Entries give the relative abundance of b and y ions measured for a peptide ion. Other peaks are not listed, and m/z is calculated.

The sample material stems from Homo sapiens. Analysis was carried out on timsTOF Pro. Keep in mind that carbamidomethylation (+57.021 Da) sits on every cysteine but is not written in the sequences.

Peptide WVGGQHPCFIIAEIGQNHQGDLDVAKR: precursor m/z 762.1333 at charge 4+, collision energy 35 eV
374.251 <999> = y3
400.198 <580> = b4
473.319 <726> = y4
535.237 <359> = b9(2+)
569.802 <367> = y10(2+)
626.823 <384> = y11(2+)
665.315 <196> = b6
683.840 <418> = b12(2+)
701.430 <85> = y6
719.363 <521> = y13(2+)
775.905 <675> = y14(2+)
840.427 <709> = y15(2+)
873.479 <248> = y8
875.945 <265> = y16(2+)
922.399 <256> = b8
989.029 <555> = y18(2+)
1001.537 <248> = y9
1069.467 <359> = b9
1142.579 <171> = y20(2+)

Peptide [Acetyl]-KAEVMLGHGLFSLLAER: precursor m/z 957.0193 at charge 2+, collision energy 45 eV
375.199 <565> = y3
488.283 <507> = y4
601.301 <999> = b5
601.367 <579> = y5
688.399 <145> = y6
835.467 <536> = y7
1312.672 <391> = b12
1425.756 <941> = b13
1443.778 <145> = y13

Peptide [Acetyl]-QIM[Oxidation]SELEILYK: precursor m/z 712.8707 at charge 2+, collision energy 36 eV
310.176 <999> = y2
423.260 <289> = y3
536.344 <624> = y4
889.397 <585> = b7
1002.481 <343> = b8
1115.565 <94> = b9
1278.629 <86> = b10

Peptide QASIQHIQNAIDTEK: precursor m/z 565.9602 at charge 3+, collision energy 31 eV
200.103 <370> = b2
287.135 <999> = b3
338.679 <112> = y6(2+)
377.203 <135> = y3
389.714 <483> = b7(2+)
492.230 <247> = y4
510.765 <449> = b9(2+)
516.272 <146> = y9(2+)
584.801 <517> = y10(2+)
605.314 <730> = y5
660.339 <270> = b12(2+)
676.351 <247> = y6
705.373 <494> = y12(2+)
748.889 <123> = y13(2+)
775.384 <606> = b14(2+)
778.421 <112> = b7
784.407 <494> = y14(2+)
790.394 <135> = y7
918.453 <168> = y8
1020.522 <494> = b9
1168.596 <135> = y10

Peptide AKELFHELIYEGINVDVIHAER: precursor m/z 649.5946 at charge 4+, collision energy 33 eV
256.632 <716> = y4(2+)
304.162 <469> = y2
329.182 <230> = b3
362.709 <610> = y6(2+)
375.199 <928> = y3
420.222 <760> = y7(2+)
428.222 <407> = b7(2+)
442.266 <398> = b4
469.756 <521> = y8(2+)
484.764 <362> = b8(2+)
512.258 <866> = y4
526.778 <433> = y9(2+)
541.306 <362> = b9(2+)
583.320 <663> = y10(2+)
589.334 <239> = b5
611.831 <628> = y11(2+)
622.837 <327> = b10(2+)
625.342 <699> = y5
676.352 <398> = y12(2+)
687.359 <186> = b11(2+)
715.869 <760> = b12(2+)
724.410 <849> = y6
726.393 <521> = b6
757.884 <575> = y13(2+)
772.411 <380> = b13(2+)
814.426 <495> = y14(2+)
839.437 <999> = y7
855.436 <362> = b7
870.968 <256> = y15(2+)
878.967 <548> = b15(2+)
936.481 <663> = b16(2+)
938.505 <486> = y8
968.520 <521> = b8
1004.018 <88> = y17(2+)
1052.548 <884> = y9
1081.604 <911> = b9
1222.654 <115> = y11

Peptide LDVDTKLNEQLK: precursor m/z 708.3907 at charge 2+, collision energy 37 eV
229.118 <169> = b2
260.197 <520> = y2
517.298 <58> = y4
544.261 <315> = b5
631.341 <999> = y5
744.425 <579> = y6
785.440 <269> = b7
872.520 <280> = y7

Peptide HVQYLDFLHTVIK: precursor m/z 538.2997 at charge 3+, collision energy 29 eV
237.135 <423> = b2
260.197 <435> = y2
299.190 <374> = y5(2+)
321.174 <123> = b5(2+)
355.732 <319> = y6(2+)
359.265 <282> = y3
365.193 <306> = b3
429.266 <907> = y7(2+)
460.313 <251> = y4
528.257 <834> = b4
543.321 <245> = y9(2+)
577.293 <999> = b9(2+)
597.372 <686> = y5
624.853 <208> = y10(2+)
627.817 <398> = b10(2+)
641.341 <294> = b5
677.351 <576> = b11(2+)
688.882 <306> = y11(2+)
710.456 <429> = y6
733.893 <190> = b12(2+)
738.417 <429> = y12(2+)
756.367 <643> = b6
857.524 <306> = y7
903.436 <300> = b7
972.551 <380> = y8
1016.520 <129> = b8
1085.635 <319> = y9

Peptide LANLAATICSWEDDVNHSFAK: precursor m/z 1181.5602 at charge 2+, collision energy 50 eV
299.171 <642> = b3
365.218 <583> = y3
412.255 <678> = b4
452.250 <999> = y4
483.293 <404> = b5
554.330 <440> = b6
589.309 <119> = y5
655.377 <452> = b7
703.352 <131> = y6
768.461 <606> = b8
802.421 <666> = y7
917.448 <143> = y8

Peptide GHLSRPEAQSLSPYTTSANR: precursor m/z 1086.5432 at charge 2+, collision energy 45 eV
551.305 <999> = b5
777.400 <736> = b7
996.474 <491> = y9
1196.591 <421> = y11
1395.686 <368> = y13

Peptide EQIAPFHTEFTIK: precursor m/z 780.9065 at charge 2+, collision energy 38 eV
361.245 <931> = y3
371.193 <643> = b3
738.403 <999> = y6
875.462 <711> = y7
1190.620 <169> = y10
1200.568 <423> = b10